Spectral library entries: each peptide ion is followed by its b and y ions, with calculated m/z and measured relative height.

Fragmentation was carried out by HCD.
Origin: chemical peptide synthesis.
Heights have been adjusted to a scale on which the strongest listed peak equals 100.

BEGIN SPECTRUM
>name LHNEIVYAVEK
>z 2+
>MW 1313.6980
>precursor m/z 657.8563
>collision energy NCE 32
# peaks
147.113/16 y1
251.150/100 b2
276.155/22 y2
365.193/14 b3
375.224/12 y3
435.229/3 b7^2+
446.261/15 y4
470.748/1 b8^2+
494.236/17 b4
601.314/58 y10^2+
607.320/13 b5
609.324/21 y5
706.388/13 b6
708.393/16 y6
821.477/12 y7
869.452/7 b7
940.489/12 b8
950.519/13 y8
1039.557/3 b9
1064.562/56 y9
1168.600/1 b10
1201.621/1 y10
END SPECTRUM

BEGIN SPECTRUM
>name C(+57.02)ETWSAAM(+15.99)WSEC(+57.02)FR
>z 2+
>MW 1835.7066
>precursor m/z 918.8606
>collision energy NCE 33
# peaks
175.119/24 y1
290.081/86 b2
322.187/11 y2
391.128/100 b3
482.218/28 y3
611.261/16 y4
698.293/57 y5
884.372/61 y6
1031.407/30 y7
1102.444/39 y8
1173.482/34 y9
1260.514/57 y10
1446.593/9 y11
1547.641/3 y12
END SPECTRUM

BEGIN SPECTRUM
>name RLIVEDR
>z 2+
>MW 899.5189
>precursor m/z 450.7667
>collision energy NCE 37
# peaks
175.119/100 y1
270.192/6 b2
290.146/56 y2
383.277/18 b3
419.188/5 y3
482.345/17 b4
518.257/18 y4
611.388/33 b5
631.341/29 y5
726.414/34 b6
744.425/38 y6
END SPECTRUM

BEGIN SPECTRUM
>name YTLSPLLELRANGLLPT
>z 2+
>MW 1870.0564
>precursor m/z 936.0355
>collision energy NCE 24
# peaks
217.118/100 y2
265.118/7 b2
330.202/19 y3
465.234/12 b4
703.922/3 y13^2+
714.896/3 b13^2+
771.438/21 b14^2+
827.980/21 b15^2+
841.489/4 y8
917.498/3 b8
954.573/6 y9
1083.616/8 y10
1196.700/6 y11
1309.784/4 y12
1406.837/28 y13
1493.869/7 y14
1541.869/11 b14
1654.953/53 b15
END SPECTRUM

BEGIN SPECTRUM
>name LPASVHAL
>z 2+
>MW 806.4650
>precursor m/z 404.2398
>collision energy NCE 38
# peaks
132.102/19 y1
203.139/20 y2
211.144/9 b2
282.181/1 b3
303.174/2 b6^2+
338.692/3 b7^2+
340.198/100 y3
347.698/24 y7^2+
369.213/1 b4
439.266/9 y4
468.282/1 b5
526.298/23 y5
597.336/49 y6
676.378/1 b7
694.388/8 y7
END SPECTRUM

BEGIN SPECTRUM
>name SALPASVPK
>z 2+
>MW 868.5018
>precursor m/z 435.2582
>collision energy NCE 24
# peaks
147.113/1 y1
159.076/22 b2
244.166/12 y2
251.155/1 y5^2+
272.160/15 b3
299.682/42 y6^2+
343.234/1 y3
356.224/23 y7^2+
369.213/1 b4
430.266/2 y4
440.250/1 b5
501.303/4 y5
527.282/1 b6
598.356/100 y6
626.351/1 b7
711.440/12 y7
782.477/1 y8
END SPECTRUM

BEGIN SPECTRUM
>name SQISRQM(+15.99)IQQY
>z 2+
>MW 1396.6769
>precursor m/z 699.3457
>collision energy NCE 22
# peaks
182.081/10 y1
216.098/39 b2
310.140/42 y2
329.182/8 b3
424.208/7 b7^2+
438.198/17 y3
480.750/8 b8^2+
544.779/30 b9^2+
551.282/5 y4
572.315/11 b5
591.800/12 y9^2+
608.809/99 b10^2+
700.374/5 b6
847.409/22 b7
960.493/70 b8
982.477/6 y7
1069.510/25 y8
1088.552/100 b9
1182.594/20 y9
END SPECTRUM

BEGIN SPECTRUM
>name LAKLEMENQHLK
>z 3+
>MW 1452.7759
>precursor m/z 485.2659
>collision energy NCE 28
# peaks
147.113/15 y1
185.128/18 b2
260.197/14 y2
263.161/1 y4^2+
278.179/2 b5^2+
313.223/5 b3
320.182/10 y5^2+
343.699/2 b6^2+
384.704/3 y6^2+
397.256/13 y3
408.220/4 b7^2+
426.307/6 b4
450.224/11 y7^2+
465.242/2 b8^2+
514.745/7 y8^2+
525.314/9 y4
529.271/1 b9^2+
555.350/17 b5
571.287/32 y9^2+
597.800/13 b10^2+
635.335/89 y10^2+
639.357/32 y5
654.342/6 b11^2+
670.853/100 y11^2+
686.391/10 b6
768.400/20 y6
815.433/4 b7
899.440/14 y7
929.476/1 b8
1028.483/10 y8
1057.535/2 b9
1141.567/10 y9
1194.594/2 b10
END SPECTRUM

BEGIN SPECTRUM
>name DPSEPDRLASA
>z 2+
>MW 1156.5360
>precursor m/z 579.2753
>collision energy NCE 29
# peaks
177.087/15 y2
213.087/17 b2
248.124/1 y3
300.119/17 b3
361.208/1 y4
365.198/13 y7^2+
399.175/1 b7^2+
429.162/14 b4
455.717/3 b8^2+
473.235/1 y9^2+
491.235/6 b9^2+
517.309/4 y5
521.762/12 y10^2+
534.751/4 b10^2+
632.336/2 y6
641.241/1 b6
729.389/100 y7
797.342/2 b7
858.432/12 y8
910.427/2 b8
945.464/21 y9
981.464/7 b9
1042.516/1 y10
1068.496/1 b10
END SPECTRUM

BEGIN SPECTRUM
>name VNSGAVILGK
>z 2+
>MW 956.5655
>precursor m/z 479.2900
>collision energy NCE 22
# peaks
147.113/9 y1
204.134/15 y2
214.119/59 b2
301.151/12 b3
317.218/13 y3
372.734/4 y8^2+
429.209/4 b5
429.756/10 y9^2+
430.302/11 y4
528.278/3 b6
529.371/14 y5
600.408/10 y6
657.429/21 y7
744.461/100 y8
858.504/33 y9
END SPECTRUM

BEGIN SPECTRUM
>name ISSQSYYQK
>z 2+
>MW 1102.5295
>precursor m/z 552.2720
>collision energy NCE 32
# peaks
147.113/10 y1
201.123/29 b2
275.171/12 y2
408.698/1 y6^2+
416.214/1 b4
438.235/24 y3
452.214/1 y7^2+
495.730/1 y8^2+
601.298/15 y4
688.330/46 y5
816.389/12 y6
903.421/72 y7
990.453/100 y8
END SPECTRUM